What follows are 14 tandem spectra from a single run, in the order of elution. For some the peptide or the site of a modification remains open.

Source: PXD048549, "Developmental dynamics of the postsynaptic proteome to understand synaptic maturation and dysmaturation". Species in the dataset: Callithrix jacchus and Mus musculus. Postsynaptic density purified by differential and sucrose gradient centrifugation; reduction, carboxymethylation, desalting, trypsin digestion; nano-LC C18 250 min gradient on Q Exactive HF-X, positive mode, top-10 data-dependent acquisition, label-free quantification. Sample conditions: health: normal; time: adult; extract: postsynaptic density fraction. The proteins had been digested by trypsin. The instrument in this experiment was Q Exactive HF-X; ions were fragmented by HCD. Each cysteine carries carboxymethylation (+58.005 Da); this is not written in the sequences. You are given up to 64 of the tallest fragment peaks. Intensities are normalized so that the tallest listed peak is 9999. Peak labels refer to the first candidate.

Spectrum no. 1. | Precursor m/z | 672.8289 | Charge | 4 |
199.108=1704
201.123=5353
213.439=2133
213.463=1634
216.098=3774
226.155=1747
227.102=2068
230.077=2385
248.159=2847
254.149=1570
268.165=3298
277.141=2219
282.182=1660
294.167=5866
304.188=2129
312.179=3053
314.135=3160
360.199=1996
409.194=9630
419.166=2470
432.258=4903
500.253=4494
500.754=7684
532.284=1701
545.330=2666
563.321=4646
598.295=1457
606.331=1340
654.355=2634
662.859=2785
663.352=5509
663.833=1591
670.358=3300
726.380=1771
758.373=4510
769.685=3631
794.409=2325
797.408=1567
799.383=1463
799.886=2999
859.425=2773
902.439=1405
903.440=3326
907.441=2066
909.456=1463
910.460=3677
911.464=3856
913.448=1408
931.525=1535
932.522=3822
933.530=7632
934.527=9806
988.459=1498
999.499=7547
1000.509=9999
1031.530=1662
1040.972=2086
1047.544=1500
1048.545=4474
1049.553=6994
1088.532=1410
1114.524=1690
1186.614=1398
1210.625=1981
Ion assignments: 360.199 = y4, 532.284 = y6 +AT, 758.373 = y8 +PE, 859.425 = y9 +T, 988.459 = y10 +E, 799.383 = y16(2+), 1040.972 = y21(2+), 254.149 = b3 +GPV, 1088.532 = b11, 294.167 = b6-H2O(2+), 226.155 = a3, 799.886 = y16(2+) isotope
Peptide call: GPVLTHPPSSDVTASNHETPEATGAGR picked at isotope +3 (prob. 0.90)
Protein: Centrosomal protein 170B (CEP170B, F7EKE8) | Precursor neutral mass: 2687.286 Da (M+3 peak) | Order not fixed by the main ion series: G1-V3, L4-H6, P7-D11, V12-H17, P20-E21, A22-T23, G24-R27

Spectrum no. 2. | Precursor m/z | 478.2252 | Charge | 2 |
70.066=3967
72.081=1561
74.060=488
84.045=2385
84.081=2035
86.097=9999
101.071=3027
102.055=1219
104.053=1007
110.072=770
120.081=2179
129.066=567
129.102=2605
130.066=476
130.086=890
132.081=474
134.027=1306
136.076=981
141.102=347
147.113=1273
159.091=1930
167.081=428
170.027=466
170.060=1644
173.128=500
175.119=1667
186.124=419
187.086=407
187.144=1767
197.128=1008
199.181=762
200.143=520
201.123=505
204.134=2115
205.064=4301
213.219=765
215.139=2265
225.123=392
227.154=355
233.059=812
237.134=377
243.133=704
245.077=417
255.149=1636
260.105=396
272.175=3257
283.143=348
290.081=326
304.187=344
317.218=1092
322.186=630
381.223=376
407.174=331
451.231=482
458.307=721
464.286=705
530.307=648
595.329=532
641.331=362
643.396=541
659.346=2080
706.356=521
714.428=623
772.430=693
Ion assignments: 147.113 = y1 +K, 204.134 = y2 +G, 317.218 = y3 +L, 464.286 = y4 +F, 595.329 = y5 +M, 233.059 = b2 +AC, 129.102 = y1-H2O, 130.086 = y1-NH3, 186.124 = y2-H2O, 706.356 = y6-NH3, 205.064 = a2, 407.174 = QMF internal, 84.045 = Imm-Q-NH3, 84.081 = Imm-K-NH3, 86.097 = Imm-L/I, 101.071 = Imm-Q, 104.053 = Imm-M, 120.081 = Imm-F
Peptide call: ACQMFLGK (prob. 0.95)
Precursor error: +5.8 ppm | Precursor neutral mass: 954.436 Da | Order not fixed by the main ion series: A1-C2

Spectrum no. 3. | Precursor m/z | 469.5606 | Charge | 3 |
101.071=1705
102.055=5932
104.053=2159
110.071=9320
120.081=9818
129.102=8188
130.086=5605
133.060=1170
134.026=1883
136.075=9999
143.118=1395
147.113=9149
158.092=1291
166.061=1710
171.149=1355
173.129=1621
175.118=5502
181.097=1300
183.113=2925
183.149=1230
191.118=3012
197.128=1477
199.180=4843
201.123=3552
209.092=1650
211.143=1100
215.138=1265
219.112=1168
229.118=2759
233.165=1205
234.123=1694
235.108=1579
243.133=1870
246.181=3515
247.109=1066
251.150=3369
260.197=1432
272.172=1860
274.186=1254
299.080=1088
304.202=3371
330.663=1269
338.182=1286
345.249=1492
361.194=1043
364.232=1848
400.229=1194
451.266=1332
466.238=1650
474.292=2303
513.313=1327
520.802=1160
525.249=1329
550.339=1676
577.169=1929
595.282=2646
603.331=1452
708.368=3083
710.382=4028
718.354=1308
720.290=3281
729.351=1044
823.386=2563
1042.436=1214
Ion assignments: 147.113 = y1 +K, 246.181 = y2 +V, 345.249 = y3 +V, 173.129 = y3(2+), 474.292 = y4 +E, 603.331 = y5 +E, 718.354 = y6 +D, 1042.436 = y8 +CY, 364.232 = b3 +LIH, 525.249 = b4 +C, 129.102 = y1-H2O, 130.086 = y1-NH3, 199.180 = a2, 577.169 = HCYD internal, 102.055 = Imm-E, 110.071 = Imm-H, 136.075 = Imm-Y
Peptide call: LIHCYDEEVVK picked at isotope +1 (prob. 0.98)
Precursor neutral mass: 1405.660 Da (M+1 peak) | Order not fixed by the main ion series: L1-H3

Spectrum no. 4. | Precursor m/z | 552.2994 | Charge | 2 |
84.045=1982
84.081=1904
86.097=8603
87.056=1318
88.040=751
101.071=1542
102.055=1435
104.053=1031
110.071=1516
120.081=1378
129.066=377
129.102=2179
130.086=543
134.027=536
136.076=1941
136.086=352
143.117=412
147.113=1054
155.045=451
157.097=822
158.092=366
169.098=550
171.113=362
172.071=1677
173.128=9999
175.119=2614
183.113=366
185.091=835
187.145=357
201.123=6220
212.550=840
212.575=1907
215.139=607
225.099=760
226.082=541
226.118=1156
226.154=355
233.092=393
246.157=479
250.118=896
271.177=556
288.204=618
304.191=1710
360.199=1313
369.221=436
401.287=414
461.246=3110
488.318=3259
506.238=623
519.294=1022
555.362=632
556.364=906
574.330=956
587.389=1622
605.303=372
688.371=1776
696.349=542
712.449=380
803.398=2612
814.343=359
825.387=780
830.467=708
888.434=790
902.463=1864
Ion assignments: 175.119 = y1 +R, 360.199 = y3 +GQ, 461.246 = y4 +T, 574.330 = y5 +I, 688.371 = y6 +N, 803.398 = y7 +D, 902.463 = y8 +V, 201.123 = b2 +SL, 158.092 = y1-NH3, 183.113 = b2-H2O, 173.128 = a2, 187.145 = IT-CO internal, 215.139 = IT internal, 84.045 = Imm-Q-NH3, 86.097 = Imm-L/I, 87.056 = Imm-N, 88.040 = Imm-D, 101.071 = Imm-Q
Peptide call: SLVDNITGQR picked at isotope +1 (prob. 0.99)
Protein: Plectin (PLEC, F7H3U5) | Precursor neutral mass: 1102.584 Da (M+1 peak) | Order not fixed by the main ion series: S1-L2, G8-Q9

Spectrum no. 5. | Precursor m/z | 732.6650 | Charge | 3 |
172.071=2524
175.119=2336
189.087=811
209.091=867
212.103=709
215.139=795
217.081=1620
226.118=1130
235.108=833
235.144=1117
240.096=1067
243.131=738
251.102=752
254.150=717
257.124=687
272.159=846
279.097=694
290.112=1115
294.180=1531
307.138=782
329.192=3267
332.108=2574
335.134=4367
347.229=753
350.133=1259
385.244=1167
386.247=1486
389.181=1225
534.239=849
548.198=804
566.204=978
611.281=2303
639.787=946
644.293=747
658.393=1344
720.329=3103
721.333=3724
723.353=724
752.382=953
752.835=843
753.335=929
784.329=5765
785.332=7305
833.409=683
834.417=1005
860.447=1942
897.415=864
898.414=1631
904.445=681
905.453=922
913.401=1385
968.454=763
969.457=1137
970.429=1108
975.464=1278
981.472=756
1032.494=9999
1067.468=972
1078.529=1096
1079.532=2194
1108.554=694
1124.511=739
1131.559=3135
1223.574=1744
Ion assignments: 175.119 = y1 +R, 329.192 = y3 +GP, 644.293 = y6 +EAN[Deamidated], 913.401 = y9 +PGD, 970.429 = y10 +G, 1067.468 = y11 +P, 534.239 = y11(2+), 1124.511 = y12 +G, 611.281 = y13(2+) +P, 639.787 = y14(2+) +G, 752.835 = y16(2+) +PE, 243.131 = b2 +LE, 215.139 = a2, 753.335 = y16(2+) isotope
Peptide call: LEQSSFPEGPGPGPGDEAN[Deamidated]GPR (prob. 0.95)
Precursor error: -1.6 ppm | Protein: Spectrin beta chain (SPTBN2, A0A8I3WMR6) | Precursor neutral mass: 2194.973 Da | Order not fixed by the main ion series: L1-E2, Q3-F6, P7-E8, P14-D16, E17-N19, G20-P21

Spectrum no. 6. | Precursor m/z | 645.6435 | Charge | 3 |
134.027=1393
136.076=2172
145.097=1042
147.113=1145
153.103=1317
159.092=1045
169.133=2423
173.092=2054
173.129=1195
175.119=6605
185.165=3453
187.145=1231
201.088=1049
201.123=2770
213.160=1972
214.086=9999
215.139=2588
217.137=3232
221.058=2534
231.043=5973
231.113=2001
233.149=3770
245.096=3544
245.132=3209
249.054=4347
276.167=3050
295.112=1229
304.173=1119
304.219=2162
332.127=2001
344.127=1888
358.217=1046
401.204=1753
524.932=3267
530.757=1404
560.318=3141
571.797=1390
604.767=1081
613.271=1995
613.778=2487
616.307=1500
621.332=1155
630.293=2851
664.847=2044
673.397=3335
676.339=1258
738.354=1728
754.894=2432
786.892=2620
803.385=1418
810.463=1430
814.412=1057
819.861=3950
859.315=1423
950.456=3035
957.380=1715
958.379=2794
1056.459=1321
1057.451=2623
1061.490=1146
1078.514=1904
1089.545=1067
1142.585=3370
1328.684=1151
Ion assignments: 175.119 = y1 +R, 560.318 = y5, 673.397 = y6 +L, 810.463 = y7 +H, 1142.585 = y11, 571.797 = y11(2+), 621.332 = y12(2+) +V, 1328.684 = y13 +S, 664.847 = y13(2+), 786.892 = y15(2+) +PM[Oxidation], 524.932 = y15(3+), 249.054 = b2 +CS, 754.894 = y15-CH4SO(2+), 231.043 = b2-H2O, 344.127 = b3-H2O, 134.027 = a1, 221.058 = a2, 332.127 = PM[Oxidation]S internal
Peptide call: CSLPM[Oxidation]SVGSSTHLSQGLR picked at isotope +1 (prob. 0.99)
Protein: Actin binding LIM protein family member 2 (ABLIM2, A0A8I3WLM1) | Precursor neutral mass: 1933.909 Da (M+1 peak) | Order not fixed by the main ion series: C1-S2, P4-M5, G8-T11, S14-L17

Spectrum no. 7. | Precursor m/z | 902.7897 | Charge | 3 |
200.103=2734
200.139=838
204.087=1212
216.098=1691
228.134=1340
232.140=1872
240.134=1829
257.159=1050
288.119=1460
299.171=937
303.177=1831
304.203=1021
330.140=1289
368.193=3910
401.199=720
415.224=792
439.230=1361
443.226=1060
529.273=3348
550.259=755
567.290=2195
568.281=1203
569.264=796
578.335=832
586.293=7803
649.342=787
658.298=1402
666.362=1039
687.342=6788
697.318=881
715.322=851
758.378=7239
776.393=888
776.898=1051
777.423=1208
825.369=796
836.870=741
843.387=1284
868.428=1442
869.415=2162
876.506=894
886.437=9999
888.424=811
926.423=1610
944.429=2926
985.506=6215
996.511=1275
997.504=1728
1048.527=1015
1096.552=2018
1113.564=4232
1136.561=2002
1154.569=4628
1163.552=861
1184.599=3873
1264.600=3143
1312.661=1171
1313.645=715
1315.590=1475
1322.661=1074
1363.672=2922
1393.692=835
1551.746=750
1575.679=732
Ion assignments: 232.140 = y2 +GR, 303.177 = y3 +A, 529.273 = y5 +PE, 687.342 = y7 +TG, 758.378 = y8 +A, 886.437 = y9 +Q, 985.506 = y10 +V, 1113.564 = y11 +Q, 1184.599 = y12 +A, 1312.661 = y13 +Q, 776.393 = y16(2+) +PAA, 288.119 = b3 +TEG, 401.199 = b4 +L, 715.322 = b7 +GQE, 843.387 = b8 +Q, 944.429 = b9 +T, 1154.569 = b11 +PL, 1322.661 = b13 +PA, 1393.692 = b14 +A, 868.428 = y9-H2O, 869.415 = y9-NH3, 697.318 = b7-H2O, 825.369 = b8-H2O, 926.423 = b9-H2O, 1136.561 = b11-H2O, 200.103 = AQ internal, 200.139 = QV-CO internal, 228.134 = QV internal, 240.134 = PAA internal, 299.171 = LGQ internal, 368.193 = PAAQ internal, 439.230 = PAAQA internal, 567.290 = PAAQAQ internal, 776.898 = y16(2+) isotope
Peptide call: TEGLGQEQTPLPAAQAQVQATGPEAGR picked at isotope +1 (prob. 0.98)
Protein: Microtubule associated protein 6 (MAP6, F6UHV8) | Precursor neutral mass: 2705.347 Da (M+1 peak) | Order not fixed by the main ion series: T1-G3, G5-E7, P10-L11, P12-A13, T21-G22, P23-E24, G26-R27

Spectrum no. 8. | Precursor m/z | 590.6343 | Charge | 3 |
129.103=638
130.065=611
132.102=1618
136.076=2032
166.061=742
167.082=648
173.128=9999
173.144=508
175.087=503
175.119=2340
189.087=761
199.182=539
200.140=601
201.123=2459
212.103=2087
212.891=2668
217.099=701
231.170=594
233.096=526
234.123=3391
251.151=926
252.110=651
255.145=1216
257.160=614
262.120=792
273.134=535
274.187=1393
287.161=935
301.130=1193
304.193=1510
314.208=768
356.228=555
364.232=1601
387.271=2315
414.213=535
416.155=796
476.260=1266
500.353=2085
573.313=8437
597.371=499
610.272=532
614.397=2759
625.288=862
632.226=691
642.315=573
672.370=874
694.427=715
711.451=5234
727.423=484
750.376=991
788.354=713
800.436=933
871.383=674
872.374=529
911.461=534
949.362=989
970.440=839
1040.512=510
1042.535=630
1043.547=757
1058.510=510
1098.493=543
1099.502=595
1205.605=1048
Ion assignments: 175.119 = y1 +R, 476.260 = y4 +GFP, 573.313 = y5 +P, 287.161 = y5(2+), 672.370 = y6 +V, 800.436 = y7 +Q, 262.120 = b2 +NF, 610.272 = b6, 871.383 = b8 +NF, 970.440 = b9 +V, 1098.493 = b10 +Q, 255.145 = y2-NH3, 301.130 = b3-H2O, 234.123 = a2, 212.103 = GGP internal, 1099.502 = b10 isotope
Peptide call: NFGGPHNFVQVPGFPR (prob. 0.99)
Precursor error: +0.7 ppm | Precursor neutral mass: 1768.881 Da | Order not fixed by the main ion series: N1-F2, G3-H6, N7-F8, G13-P15

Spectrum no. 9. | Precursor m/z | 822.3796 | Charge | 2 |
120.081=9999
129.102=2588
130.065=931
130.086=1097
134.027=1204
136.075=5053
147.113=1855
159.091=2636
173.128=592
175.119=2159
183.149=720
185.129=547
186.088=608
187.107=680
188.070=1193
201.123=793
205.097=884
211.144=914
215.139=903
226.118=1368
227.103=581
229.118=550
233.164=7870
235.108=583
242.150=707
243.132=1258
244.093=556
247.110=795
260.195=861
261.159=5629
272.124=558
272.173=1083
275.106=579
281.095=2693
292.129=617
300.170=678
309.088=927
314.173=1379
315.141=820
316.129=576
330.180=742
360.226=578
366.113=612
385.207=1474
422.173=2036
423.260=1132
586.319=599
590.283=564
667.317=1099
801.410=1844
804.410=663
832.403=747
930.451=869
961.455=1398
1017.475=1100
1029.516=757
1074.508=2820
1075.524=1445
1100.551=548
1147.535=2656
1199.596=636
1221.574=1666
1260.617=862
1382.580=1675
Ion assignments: 147.113 = y1 +K, 260.195 = y2 +I, 423.260 = y3 +Y, 586.319 = y4 +Y, 801.410 = y7 +GGT, 930.451 = y8 +E, 1017.475 = y9 +S, 1074.508 = y10 +G, 1221.574 = y11 +F, 1382.580 = y12 +C, 261.159 = b2 +FL, 422.173 = b3 +C, 129.102 = y1-H2O, 130.086 = y1-NH3, 233.164 = a2, 205.097 = FG internal, 244.093 = EGG internal, 247.110 = LC-CO internal, 275.106 = LC internal, 281.095 = CF-CO internal, 292.129 = FGS internal, 309.088 = CF internal, 366.113 = CFG internal, 120.081 = Imm-F, 136.075 = Imm-Y
Peptide call: FLCFGSEGGTYYIK picked at isotope +1 (prob. 0.99)
Precursor neutral mass: 1642.745 Da (M+1 peak) | Order not fixed by the main ion series: F1-L2, G8-T10

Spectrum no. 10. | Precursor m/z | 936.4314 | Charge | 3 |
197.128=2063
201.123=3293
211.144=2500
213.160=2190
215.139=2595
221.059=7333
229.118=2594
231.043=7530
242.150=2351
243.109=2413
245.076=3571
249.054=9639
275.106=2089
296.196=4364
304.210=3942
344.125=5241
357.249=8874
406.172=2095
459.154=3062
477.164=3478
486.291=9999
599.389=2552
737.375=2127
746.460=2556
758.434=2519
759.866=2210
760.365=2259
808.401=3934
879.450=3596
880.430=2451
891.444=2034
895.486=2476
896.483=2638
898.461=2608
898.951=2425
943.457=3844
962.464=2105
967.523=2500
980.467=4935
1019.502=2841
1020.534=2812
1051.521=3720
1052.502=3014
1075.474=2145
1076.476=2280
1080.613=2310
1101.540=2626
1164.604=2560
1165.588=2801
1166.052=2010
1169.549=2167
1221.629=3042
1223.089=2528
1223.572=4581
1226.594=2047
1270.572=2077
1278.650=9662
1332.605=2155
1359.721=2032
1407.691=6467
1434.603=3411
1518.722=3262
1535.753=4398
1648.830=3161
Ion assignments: 357.249 = y3 +PLK, 599.389 = y5 +NK, 746.460 = y6 +F, 1164.604 = y10, 1221.629 = y11 +G, 1278.650 = y12 +G, 1407.691 = y13 +E, 1535.753 = y14 +Q, 1648.830 = y15 +L, 898.461 = y16(2+) +F, 1019.502 = y18(2+) +NQ, 1223.089 = y21(2+) +DEY, 249.054 = b2 +CS, 477.164 = b4 +ID, 1518.722 = y14-NH3, 759.866 = y14-NH3(2+), 231.043 = b2-H2O, 344.125 = b3-H2O, 459.154 = b4-H2O, 221.059 = a2, 201.123 = SI internal, 211.144 = PL internal, 229.118 = ID internal, 242.150 = LQ internal, 243.109 = NQ internal, 245.076 = DE internal, 275.106 = CL internal, 406.172 = YNQ internal, 760.365 = y14-NH3(2+) isotope
Peptide call: CSIDEYNQFLQEGGGSCLFNKPLK picked at isotope +1 (prob. 0.85); else CSIDEYN[Deamidated]QFLQEGGGSCLFNKPLK (prob. 0.10)
The extra dalton could be deamidation or an isotope peak.
Precursor neutral mass: 2806.272 Da (M+1 peak) | Order not fixed by the main ion series: C1-S2, E5-Y6, N7-Q8, G15-L18, N20-K21, P22-K24

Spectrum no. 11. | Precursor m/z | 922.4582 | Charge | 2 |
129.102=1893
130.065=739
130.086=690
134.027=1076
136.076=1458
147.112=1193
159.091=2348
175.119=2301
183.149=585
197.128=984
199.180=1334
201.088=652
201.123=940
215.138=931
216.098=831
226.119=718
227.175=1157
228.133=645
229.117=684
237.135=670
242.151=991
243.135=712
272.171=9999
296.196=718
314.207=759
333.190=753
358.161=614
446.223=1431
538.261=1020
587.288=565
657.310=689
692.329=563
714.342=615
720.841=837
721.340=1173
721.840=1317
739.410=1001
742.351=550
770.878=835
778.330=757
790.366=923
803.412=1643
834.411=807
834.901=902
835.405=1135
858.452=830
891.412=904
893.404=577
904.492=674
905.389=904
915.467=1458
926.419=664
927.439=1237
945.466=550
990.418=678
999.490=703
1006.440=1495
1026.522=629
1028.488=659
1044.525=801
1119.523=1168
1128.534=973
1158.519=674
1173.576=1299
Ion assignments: 147.112 = y1 +K, 538.261 = y4 +NNY, 1158.519 = y9, 227.175 = b2 +IL, 314.207 = b3 +S, 129.102 = y1-H2O, 130.086 = y1-NH3, 296.196 = b3-H2O, 1028.488 = b9-H2O, 199.180 = a2, 136.076 = Imm-Y
Peptide call: ILSMLQDMNFINNYK (prob. 0.80)
Precursor neutral mass: 1842.902 Da

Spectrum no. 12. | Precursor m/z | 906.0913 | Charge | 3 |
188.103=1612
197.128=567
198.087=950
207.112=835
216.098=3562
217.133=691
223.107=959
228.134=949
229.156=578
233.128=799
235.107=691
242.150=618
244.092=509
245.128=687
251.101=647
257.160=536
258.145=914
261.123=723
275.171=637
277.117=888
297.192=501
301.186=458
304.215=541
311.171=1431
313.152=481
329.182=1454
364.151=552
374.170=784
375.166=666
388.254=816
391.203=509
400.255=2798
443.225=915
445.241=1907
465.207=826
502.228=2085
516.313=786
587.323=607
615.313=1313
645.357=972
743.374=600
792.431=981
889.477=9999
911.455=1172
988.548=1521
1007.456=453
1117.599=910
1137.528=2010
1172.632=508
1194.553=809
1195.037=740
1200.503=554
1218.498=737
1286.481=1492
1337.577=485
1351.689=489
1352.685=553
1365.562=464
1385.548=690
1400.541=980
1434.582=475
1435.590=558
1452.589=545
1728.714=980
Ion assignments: 275.171 = y2 +QK, 388.254 = y3 +I, 516.313 = y4 +Q, 645.357 = y5 +E, 792.431 = y6 +F, 889.477 = y7 +P, 445.241 = y7(2+), 988.548 = y8 +V, 1117.599 = y9 +E, 1351.689 = y11 +SF, 1007.456 = y16(2+), 1137.528 = y18(2+) +PY, 1194.553 = y19(2+) +N, 216.098 = b2 +NT, 329.182 = b3 +L, 443.225 = b4 +N, 1218.498 = b10, 1365.562 = b11 +F, 1452.589 = b12 +S, 1728.714 = b14 +FE, 257.160 = y2-H2O, 258.145 = y2-NH3, 198.087 = b2-H2O, 311.171 = b3-H2O, 1200.503 = b10-H2O, 1434.582 = b12-H2O, 1435.590 = b12-NH3, 188.103 = a2, 301.186 = a3, 1337.577 = a11, 197.128 = VP internal, 207.112 = SF-CO internal, 217.133 = PF-CO internal, 228.134 = LN internal, 233.128 = PY-CO internal, 235.107 = SF internal, 242.150 = QI internal, 245.128 = PF internal, 261.123 = PY internal, 277.117 = FE internal, 364.151 = SFE internal, 374.170 = PFE internal, 375.166 = NPY internal, 502.228 = PFEQ internal, 615.313 = PFEQI internal, 743.374 = PFEQIQ internal, 1352.685 = y11 isotope
Peptide call: NTLNPYYNESFSFEVPFEQIQK with a sodium ion in place of a proton (+21.982 Da) (unlocalised) (prob. 0.90)
Precursor neutral mass: 2715.252 Da

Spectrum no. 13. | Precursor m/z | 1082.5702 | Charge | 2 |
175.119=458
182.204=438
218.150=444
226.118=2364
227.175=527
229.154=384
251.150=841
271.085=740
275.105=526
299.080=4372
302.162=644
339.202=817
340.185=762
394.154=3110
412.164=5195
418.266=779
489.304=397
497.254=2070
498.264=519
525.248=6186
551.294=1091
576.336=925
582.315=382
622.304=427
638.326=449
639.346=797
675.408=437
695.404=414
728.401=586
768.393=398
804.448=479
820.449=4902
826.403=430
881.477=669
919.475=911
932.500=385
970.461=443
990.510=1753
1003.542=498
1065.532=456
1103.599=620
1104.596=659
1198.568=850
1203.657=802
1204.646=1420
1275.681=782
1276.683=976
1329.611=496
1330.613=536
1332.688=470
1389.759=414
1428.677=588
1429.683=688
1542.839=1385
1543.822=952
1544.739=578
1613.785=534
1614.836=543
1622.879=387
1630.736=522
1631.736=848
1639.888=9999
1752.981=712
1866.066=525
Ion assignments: 175.119 = y1 +R, 639.346 = y5, 768.393 = y6 +E, 881.477 = y7 +L, 340.185 = b3 +LEP, 638.326 = b6 +NSP, 1203.657 = y11-H2O, 1204.646 = y11-NH3
Peptide call: LEPNSPM[Oxidation]RGGILLEHVVER picked at isotope +2 (prob. 0.30); else LEPN[Deamidated]SPM[Oxidation]RGGILLEHVVER picked at isotope +1 (prob. 0.25)
The extra dalton could be deamidation or an isotope peak.
Precursor neutral mass: 2163.126 Da (M+2 peak)

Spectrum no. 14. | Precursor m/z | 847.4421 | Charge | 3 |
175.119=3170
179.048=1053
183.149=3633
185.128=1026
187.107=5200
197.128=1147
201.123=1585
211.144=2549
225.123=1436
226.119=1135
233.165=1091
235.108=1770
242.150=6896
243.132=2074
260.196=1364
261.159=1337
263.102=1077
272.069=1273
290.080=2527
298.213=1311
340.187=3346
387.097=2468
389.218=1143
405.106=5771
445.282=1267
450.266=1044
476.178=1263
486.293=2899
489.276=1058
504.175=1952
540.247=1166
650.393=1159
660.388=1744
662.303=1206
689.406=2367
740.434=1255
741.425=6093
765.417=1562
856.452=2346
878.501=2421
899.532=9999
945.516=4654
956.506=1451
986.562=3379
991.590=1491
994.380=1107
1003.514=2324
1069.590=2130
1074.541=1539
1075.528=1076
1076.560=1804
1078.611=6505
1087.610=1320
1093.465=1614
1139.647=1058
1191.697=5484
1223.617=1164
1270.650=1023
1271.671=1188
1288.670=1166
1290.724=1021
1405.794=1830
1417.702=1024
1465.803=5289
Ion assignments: 175.119 = y1 +R, 489.276 = y4 +QSV, 689.406 = y6 +SL, 899.532 = y8 +PL, 450.266 = y8(2+), 986.562 = y9 +S, 1087.610 = y10 +T, 1288.670 = y12 +SN, 1417.702 = y13 +E, 662.303 = b6, 1069.590 = y10-H2O, 1270.650 = y12-H2O, 1271.671 = y12-NH3
Peptide call: GNLDYVLSFLESNTSPLSLQSVR picked at isotope +1 (prob. 0.90)
Protein: Leucine-rich PPR motif-containing protein, mitochondrial (LRPPRC, F6X7P6) | Precursor neutral mass: 2539.304 Da (M+1 peak) | Order not fixed by the main ion series: G1-V6, L7-L10, S12-N13, P16-L17, S18-L19, Q20-V22